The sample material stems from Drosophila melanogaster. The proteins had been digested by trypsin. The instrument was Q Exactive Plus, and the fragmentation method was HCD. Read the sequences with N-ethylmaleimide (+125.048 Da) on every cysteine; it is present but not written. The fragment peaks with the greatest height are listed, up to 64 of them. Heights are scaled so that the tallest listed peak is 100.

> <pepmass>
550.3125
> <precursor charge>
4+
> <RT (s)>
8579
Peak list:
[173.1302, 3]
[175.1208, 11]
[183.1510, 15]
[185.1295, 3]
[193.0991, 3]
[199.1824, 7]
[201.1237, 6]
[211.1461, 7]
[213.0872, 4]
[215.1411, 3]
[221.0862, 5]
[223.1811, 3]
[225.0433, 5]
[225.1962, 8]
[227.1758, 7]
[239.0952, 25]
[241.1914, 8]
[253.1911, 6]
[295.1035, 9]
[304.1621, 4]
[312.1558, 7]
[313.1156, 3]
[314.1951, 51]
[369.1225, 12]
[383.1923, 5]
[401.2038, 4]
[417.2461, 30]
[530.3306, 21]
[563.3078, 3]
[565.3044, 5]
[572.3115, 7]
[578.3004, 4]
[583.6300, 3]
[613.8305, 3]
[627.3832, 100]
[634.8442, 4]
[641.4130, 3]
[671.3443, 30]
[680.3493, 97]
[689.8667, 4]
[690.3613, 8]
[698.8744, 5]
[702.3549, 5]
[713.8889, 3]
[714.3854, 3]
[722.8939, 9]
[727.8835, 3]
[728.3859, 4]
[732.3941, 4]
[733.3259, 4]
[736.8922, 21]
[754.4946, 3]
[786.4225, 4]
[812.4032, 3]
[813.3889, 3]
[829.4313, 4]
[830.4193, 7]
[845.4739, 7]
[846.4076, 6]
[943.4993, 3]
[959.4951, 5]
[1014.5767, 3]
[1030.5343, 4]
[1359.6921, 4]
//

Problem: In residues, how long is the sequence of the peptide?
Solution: The peptide has 19 residues.

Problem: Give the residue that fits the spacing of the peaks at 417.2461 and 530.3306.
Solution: The residue matching the gap of 113.0845 is leucine or isoleucine (L/I), residue mass 113.0841.

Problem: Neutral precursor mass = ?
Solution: By the relation M = (m/z − 1.00728) × 4, M is 2197.221 Da.

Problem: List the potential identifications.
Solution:
  ETVAILHHIETDLVPIIER | 0.99

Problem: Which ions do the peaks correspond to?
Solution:
- 173.1302: internal TV-28
- 175.1208: y1
- 183.1510: internal PI-28
- 185.1295: internal AI
- 199.1824: internal IL-28
- 201.1237: internal TV
- 211.1461: internal PI
- 213.0872: b2-18
- 227.1758: internal IL
- 304.1621: y2
- 312.1558: b3-18
- 314.1951: y5^2+
- 383.1923: b4-18
- 401.2038: b4
- 417.2461: y3
- 530.3306: y4
- 563.3078: b10-18^2+
- 572.3115: b10^2+
- 613.8305: b11-18^2+
- 671.3443: b12-18^2+
- 680.3493: b12^2+
- 727.8835: b13-18^2+
- 728.3859: b13-18^2+ isotope
- 736.8922: b13^2+
- 786.4225: b14^2+
- 1014.5767: b9
- 1359.6921: b12

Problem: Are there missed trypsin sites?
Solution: Zero.

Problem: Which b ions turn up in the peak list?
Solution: b4, b9, b10, b12, b13 and b14.